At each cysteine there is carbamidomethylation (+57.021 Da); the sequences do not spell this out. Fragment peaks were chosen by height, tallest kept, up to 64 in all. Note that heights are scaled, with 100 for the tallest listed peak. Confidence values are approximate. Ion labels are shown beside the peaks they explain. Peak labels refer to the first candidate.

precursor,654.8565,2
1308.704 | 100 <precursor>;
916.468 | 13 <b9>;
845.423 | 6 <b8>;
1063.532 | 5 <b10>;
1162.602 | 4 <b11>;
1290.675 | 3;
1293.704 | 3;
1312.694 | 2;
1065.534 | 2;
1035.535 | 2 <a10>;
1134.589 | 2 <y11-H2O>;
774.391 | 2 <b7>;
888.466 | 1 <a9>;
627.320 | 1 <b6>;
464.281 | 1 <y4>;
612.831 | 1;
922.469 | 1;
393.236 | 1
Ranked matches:
1. RQPSSAFAAFVK (prob. 99%)
PTMs: none
Elemental formula: C60H93N17O16
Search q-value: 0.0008
Protein match: Complement C3 (C3, P01024)
Location: 1060-1071
Taxon: Homo sapiens
Observed mass: 1307.698 Da
Order taken from the database: R1-A6

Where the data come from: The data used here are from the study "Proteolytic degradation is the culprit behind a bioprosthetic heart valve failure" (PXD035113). Sample source (organism): Homo sapiens. The protein sample was treated with trypsin for digestion. Instrument of acquisition: maXis.